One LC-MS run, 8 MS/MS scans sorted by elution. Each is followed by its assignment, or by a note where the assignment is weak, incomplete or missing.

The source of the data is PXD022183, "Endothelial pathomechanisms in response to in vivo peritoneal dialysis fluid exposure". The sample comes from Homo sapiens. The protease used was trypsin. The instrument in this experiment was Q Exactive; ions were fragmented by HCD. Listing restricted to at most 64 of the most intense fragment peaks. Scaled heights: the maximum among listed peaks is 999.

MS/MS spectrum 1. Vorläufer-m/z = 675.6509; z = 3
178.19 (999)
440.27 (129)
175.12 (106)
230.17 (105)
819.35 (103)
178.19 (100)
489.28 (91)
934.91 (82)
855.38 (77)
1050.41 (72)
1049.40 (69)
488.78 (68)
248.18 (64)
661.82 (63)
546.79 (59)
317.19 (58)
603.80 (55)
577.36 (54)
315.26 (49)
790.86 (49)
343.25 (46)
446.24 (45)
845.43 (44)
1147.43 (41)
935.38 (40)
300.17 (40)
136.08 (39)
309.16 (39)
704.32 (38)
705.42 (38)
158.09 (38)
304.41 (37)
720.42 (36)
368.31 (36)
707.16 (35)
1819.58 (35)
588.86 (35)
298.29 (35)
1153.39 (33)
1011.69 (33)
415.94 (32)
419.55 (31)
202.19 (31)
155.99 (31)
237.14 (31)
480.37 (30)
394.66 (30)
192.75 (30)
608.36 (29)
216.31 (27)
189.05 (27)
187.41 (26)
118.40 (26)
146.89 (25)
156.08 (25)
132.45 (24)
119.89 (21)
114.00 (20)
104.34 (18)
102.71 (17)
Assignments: 175.12 -> y1; 317.19 -> y3; 446.24 -> y4; 704.32 -> y6; 819.35 -> y7; 1049.40 -> y9; 343.25 -> b1; 577.36 -> b3; 705.42 -> b4; 488.78 -> b6++; 603.80 -> b8++; 158.09 -> y1-NH3; 300.17 -> y3-NH3; 315.26 -> a1; 136.08 -> immonium Y; 230.17 -> intact tag; 1050.41 -> y9 M+1
Proposed sequence: [TMT6plex]-IAYQRN[Deamidated]DDDEEEAAR (90%)
Species: Homo sapiens

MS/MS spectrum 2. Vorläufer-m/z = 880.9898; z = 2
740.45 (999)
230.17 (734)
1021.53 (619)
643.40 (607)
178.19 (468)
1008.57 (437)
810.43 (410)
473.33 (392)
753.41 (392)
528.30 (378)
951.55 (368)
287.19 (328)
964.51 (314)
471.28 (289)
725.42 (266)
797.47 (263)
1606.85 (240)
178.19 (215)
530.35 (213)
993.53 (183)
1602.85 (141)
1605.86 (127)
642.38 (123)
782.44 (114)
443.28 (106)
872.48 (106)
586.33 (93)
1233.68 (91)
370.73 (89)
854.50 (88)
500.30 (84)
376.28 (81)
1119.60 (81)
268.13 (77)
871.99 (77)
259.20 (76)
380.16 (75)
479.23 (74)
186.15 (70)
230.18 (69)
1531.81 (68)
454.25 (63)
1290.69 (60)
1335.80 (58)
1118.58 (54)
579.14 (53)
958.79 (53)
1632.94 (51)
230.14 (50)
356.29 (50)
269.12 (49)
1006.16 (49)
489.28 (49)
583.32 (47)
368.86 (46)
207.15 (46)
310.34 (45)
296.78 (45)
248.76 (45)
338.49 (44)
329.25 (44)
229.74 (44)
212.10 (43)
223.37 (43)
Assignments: 376.28 -> y1; 473.33 -> y2; 530.35 -> y3; 643.40 -> y4; 740.45 -> y5; 797.47 -> y6; 854.50 -> y7; 951.55 -> y8; 1008.57 -> y9; 1233.68 -> y11; 1290.69 -> y12; 287.19 -> b1; 471.28 -> b3; 528.30 -> b4; 753.41 -> b6; 810.43 -> b7; 964.51 -> b9; 1021.53 -> b10; 1118.58 -> b11; 1119.60 -> y10-NH3; 259.20 -> a1; 443.28 -> a3; 500.30 -> a4; 725.42 -> a6; 782.44 -> a7; 993.53 -> a10; 871.99 -> prec-H2O++; 872.48 -> prec-NH3++; 212.10 -> int(GPG); 268.13 -> int(GPP[Oxidation]); 269.12 -> int(GPGG); 479.23 -> int(PGGPP[Oxidation]G); 230.17 -> intact tag
Proposed sequence: [TMT6plex]-GPSGPQGPGGPP[Oxidation]GPK[TMT6plex] (90%)
Species: Homo sapiens

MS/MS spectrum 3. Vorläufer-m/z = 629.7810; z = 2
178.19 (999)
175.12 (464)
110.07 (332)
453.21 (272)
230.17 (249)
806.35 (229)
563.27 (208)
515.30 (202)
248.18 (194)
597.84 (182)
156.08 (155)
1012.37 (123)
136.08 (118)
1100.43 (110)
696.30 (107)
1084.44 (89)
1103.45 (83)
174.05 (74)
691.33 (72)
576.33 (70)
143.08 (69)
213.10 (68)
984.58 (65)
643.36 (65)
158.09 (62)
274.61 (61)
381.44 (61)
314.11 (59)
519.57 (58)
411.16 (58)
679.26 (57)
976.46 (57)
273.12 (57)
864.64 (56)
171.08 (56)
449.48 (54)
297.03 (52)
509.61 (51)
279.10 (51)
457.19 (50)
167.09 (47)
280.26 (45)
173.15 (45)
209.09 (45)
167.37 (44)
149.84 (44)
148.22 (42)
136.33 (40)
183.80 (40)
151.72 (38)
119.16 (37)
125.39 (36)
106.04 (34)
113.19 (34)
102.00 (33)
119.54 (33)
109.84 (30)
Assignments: 175.12 -> y1; 453.21 -> y3; 696.30 -> y5; 563.27 -> b2; 691.33 -> b3; 806.35 -> b4; 1084.44 -> b6; 158.09 -> y1-NH3; 273.12 -> y2-NH3; 679.26 -> y5-NH3; 136.08 -> immonium Y; 230.17 -> intact tag
Proposed sequence: [TMT6plex]-W[Dioxidation]DQDYDR (90%)
Species: Homo sapiens

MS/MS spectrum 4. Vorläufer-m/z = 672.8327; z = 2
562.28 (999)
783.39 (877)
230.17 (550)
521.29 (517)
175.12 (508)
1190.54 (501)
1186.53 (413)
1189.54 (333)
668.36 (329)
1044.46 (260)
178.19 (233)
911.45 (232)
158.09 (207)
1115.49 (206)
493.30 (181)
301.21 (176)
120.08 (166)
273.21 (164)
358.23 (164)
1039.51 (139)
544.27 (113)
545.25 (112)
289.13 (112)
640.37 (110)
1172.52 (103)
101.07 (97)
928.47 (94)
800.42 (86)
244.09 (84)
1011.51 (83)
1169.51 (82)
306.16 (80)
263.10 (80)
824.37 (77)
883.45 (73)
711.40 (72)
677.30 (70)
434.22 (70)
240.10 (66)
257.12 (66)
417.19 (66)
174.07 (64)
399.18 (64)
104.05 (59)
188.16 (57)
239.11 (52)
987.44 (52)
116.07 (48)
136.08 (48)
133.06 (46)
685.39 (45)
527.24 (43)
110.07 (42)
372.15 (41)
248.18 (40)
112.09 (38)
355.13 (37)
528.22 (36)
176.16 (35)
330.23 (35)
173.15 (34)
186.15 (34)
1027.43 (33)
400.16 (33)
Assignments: 175.12 -> y1; 306.16 -> y2; 434.22 -> y3; 562.28 -> y4; 677.30 -> y5; 824.37 -> y6; 987.44 -> y7; 1044.46 -> y8; 301.21 -> b1; 358.23 -> b2; 521.29 -> b3; 668.36 -> b4; 783.39 -> b5; 911.45 -> b6; 1039.51 -> b7; 158.09 -> y1-NH3; 289.13 -> y2-NH3; 417.19 -> y3-NH3; 544.27 -> y4-H2O; 545.25 -> y4-NH3; 1027.43 -> y8-NH3; 273.21 -> a1; 330.23 -> a2; 493.30 -> a3; 640.37 -> a4; 883.45 -> a6; 1011.51 -> a7; 244.09 -> int(DQ); 257.12 -> int(QQ); 263.10 -> int(FD); 372.15 -> int(DQQ); 101.07 -> immonium Q; 104.05 -> immonium M; 112.09 -> immonium R-NH3; 120.08 -> immonium F; 136.08 -> immonium Y; 230.17 -> intact tag
Proposed sequence: [TMT6plex]-AGYFDQQMR (99%)
Species: Homo sapiens

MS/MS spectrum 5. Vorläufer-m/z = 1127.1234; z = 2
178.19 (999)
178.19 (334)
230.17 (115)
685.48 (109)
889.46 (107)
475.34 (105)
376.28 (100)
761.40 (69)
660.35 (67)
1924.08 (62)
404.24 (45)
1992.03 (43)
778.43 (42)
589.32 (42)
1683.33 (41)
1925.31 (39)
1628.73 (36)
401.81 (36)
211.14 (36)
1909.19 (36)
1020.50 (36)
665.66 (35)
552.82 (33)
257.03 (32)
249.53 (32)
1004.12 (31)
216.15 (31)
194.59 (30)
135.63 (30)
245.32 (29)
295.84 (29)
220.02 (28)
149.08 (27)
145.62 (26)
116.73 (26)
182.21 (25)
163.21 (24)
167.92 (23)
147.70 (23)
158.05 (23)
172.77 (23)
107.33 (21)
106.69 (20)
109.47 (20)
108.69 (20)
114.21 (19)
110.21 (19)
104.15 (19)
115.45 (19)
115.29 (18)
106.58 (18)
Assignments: 376.28 -> y1; 475.34 -> y2; 685.48 -> y4; 404.24 -> b2; 589.32 -> b4; 660.35 -> b5; 761.40 -> b6; 889.46 -> b7; 1020.50 -> b8; 230.17 -> intact tag
Proposed sequence: [TMT6plex]-SSQGATQMPLYSSPIVK[TMT6plex] isolated at M+1 (99%)
Species: Homo sapiens

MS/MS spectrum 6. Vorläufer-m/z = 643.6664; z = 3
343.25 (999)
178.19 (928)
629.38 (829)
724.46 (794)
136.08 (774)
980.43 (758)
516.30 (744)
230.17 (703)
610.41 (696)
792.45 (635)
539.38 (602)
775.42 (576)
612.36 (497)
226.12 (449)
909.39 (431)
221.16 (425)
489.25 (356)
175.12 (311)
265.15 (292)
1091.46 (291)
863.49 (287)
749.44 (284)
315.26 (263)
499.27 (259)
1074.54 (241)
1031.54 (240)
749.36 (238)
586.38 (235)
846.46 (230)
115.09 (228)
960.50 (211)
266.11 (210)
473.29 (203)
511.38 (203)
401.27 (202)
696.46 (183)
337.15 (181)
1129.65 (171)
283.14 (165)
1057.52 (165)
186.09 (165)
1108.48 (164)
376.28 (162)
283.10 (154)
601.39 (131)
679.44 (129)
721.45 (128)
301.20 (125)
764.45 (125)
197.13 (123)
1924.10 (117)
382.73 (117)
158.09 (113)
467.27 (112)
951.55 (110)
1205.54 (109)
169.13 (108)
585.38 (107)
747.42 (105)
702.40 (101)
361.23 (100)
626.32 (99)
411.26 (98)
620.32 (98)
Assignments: 175.12 -> y1; 620.32 -> y4; 749.36 -> y5; 909.39 -> y6; 980.43 -> y7; 1108.48 -> y8; 1205.54 -> y9; 343.25 -> b1; 539.38 -> b3; 610.41 -> b4; 724.46 -> b5; 158.09 -> y1-NH3; 489.25 -> y3-NH3; 1091.46 -> y8-NH3; 315.26 -> a1; 511.38 -> a3; 696.46 -> a5; 283.14 -> int(ANP); 230.17 -> intact tag
Proposed sequence: [TMT6plex]-LPVANPQAC[Carbamidomethyl]ENW[Dioxidation]LR (85%); or something else (15%)
Species: Homo sapiens

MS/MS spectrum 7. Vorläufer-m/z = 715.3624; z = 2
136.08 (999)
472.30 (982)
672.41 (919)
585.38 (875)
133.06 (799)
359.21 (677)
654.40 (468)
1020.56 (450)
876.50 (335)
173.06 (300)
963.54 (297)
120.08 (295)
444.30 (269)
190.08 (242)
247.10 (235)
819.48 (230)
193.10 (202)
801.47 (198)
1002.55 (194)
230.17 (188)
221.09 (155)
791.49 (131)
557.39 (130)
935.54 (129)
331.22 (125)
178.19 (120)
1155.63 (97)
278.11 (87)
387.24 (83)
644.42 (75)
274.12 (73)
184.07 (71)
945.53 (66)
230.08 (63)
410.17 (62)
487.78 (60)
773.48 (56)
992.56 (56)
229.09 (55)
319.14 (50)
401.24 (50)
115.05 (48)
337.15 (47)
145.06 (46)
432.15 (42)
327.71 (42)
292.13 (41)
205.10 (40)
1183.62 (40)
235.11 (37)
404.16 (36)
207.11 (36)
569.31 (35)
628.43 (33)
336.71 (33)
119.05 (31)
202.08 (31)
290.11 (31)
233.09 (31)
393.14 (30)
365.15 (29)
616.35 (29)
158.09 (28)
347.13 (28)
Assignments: 133.06 -> y1; 190.08 -> y2; 247.10 -> y3; 410.17 -> y4; 359.21 -> b1; 472.30 -> b2; 585.38 -> b3; 672.41 -> b4; 819.48 -> b5; 876.50 -> b6; 963.54 -> b7; 1020.56 -> b8; 1183.62 -> b9; 115.05 -> y1-H2O; 173.06 -> y2-NH3; 229.09 -> y3-H2O; 230.08 -> y3-NH3; 393.14 -> y4-NH3; 654.40 -> b4-H2O; 801.47 -> b5-H2O; 945.53 -> b7-H2O; 1002.55 -> b8-H2O; 331.22 -> a1; 444.30 -> a2; 557.39 -> a3; 644.42 -> a4; 791.49 -> a5; 935.54 -> a7; 992.56 -> a8; 1155.63 -> a9; 145.06 -> int(GS); 184.07 -> int(GSG-H2O); 193.10 -> int(GY-CO); 202.08 -> int(GSG); 205.10 -> int(FG); 207.11 -> int(SF-CO); 221.09 -> int(GY); 235.11 -> int(SF); 274.12 -> int(SFG-H2O); 278.11 -> int(GYG); 292.13 -> int(SFG); 365.15 -> int(GSGY); 120.08 -> immonium F; 136.08 -> immonium Y; 230.17 -> intact tag
Proposed sequence: [TMT6plex]-EIISFGSGYGGN (99%)

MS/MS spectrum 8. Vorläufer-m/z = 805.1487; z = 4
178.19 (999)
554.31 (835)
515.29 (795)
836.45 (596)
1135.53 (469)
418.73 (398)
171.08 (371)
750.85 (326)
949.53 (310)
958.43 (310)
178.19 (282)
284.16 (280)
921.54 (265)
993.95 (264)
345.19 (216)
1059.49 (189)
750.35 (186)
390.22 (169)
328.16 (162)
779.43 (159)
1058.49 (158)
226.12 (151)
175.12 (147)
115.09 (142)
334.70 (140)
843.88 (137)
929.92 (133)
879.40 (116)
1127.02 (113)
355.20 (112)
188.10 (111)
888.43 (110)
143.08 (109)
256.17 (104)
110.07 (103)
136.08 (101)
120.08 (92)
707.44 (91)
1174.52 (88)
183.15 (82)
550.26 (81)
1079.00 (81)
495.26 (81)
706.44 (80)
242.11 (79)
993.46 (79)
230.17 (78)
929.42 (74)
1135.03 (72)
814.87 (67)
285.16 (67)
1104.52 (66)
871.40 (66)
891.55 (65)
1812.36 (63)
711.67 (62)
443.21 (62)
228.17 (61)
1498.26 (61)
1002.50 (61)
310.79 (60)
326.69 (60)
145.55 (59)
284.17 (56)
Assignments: 175.12 -> y1; 345.19 -> y3; 515.29 -> y5; 1058.49 -> y11; 750.35 -> y15++; 814.87 -> y16++; 929.42 -> y19++; 993.46 -> y21++; 1135.03 -> y24++; 554.31 -> b4; 779.43 -> b6; 836.45 -> b7; 949.53 -> b8; 328.16 -> y3-NH3; 921.54 -> a8; 284.16 -> int(GLP[Oxidation]); 355.20 -> int(P[Oxidation]GLA); 550.26 -> int(PP[Oxidation]GPQG); 230.17 -> intact tag; 750.85 -> y15++ M+1; 929.92 -> y19++ M+1; 1059.49 -> y11 M+1
Proposed sequence: [TMT6plex]-GPP[Oxidation]GPQGLP[Oxidation]GLAGTAGEP[Oxidation]GRDGNP[Oxidation]GSDGLP[Oxidation]GR (35%); or something else (65%)